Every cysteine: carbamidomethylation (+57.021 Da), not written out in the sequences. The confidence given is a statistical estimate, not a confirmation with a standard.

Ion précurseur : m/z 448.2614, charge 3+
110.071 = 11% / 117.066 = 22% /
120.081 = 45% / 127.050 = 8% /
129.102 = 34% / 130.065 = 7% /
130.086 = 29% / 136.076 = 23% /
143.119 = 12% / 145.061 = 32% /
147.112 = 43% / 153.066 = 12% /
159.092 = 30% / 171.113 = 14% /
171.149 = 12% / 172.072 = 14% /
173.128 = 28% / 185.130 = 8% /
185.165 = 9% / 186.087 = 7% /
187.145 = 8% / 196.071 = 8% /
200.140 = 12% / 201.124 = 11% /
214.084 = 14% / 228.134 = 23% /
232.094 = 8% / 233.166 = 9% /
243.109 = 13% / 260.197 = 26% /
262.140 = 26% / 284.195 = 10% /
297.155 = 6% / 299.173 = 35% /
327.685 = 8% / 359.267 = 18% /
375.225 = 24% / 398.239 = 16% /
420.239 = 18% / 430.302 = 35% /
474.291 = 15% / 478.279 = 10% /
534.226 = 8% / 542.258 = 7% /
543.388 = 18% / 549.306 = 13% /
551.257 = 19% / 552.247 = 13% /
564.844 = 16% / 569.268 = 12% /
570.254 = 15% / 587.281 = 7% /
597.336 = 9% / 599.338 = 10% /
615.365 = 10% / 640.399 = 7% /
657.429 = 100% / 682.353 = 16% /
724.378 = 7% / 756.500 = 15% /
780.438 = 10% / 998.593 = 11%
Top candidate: GSSLGNAVNLAVLK, 0.99
PTMs: none
Calculated monoisotopic mass: 1341.7616 Da
Taxon: Mus musculus
Measured neutral mass: 1341.762 Da
Order taken from the database: G1-S2, G5-A7
Assignments: 657.429 is y6, 147.112 is y1, 299.173 is int. NLA, 430.302 is y4, 129.102 is y1-18, 145.061 is b2, 130.086 is y1-17, 260.197 is y2, 117.066 is a2, 359.267 is y3, 543.388 is y5, 398.239 is int. AVNL, 570.254 is b7-17, 756.500 is y7, 214.084 is b3-18, 243.109 is int. GNA, 569.268 is b7-18, 998.593 is y10, 284.195 is int. LAV, 127.050 is b2-18, 232.094 is b3, 587.281 is b7, 640.399 is y6-17

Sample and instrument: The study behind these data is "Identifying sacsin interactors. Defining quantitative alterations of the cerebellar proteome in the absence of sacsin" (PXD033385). Species in the dataset: Homo sapiens and Mus musculus. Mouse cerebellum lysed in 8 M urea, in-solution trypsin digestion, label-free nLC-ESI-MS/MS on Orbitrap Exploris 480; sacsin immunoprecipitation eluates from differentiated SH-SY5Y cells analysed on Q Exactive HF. Sample conditions: strain: C57BL/6; material: cerebellum; genotype: Sacs knockout; extract: whole tissue lysate (8 M urea); method: Orbitrap Exploris 480. Digestion enzyme: trypsin. Acquired with HCD fragmentation.